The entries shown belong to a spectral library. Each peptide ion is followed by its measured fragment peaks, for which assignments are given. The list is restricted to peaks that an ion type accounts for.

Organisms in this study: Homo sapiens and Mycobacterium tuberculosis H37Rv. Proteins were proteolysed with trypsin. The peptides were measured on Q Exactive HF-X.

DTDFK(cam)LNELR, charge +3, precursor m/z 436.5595
102.06[15] imm. E,
120.08[91] imm. F,
175.12[46] y1,
189.09[78] a2,
199.07[28] b2-18,
217.08[24] b2,
288.20[42] y2,
415.25[34] y6^2+,
417.24[19] y3,
488.78[45] y7^2+,
531.29[52] y4,
546.30[22] y8^2+,
644.37[100] y5,
829.48[21] y6
Estimated confidence: 0.90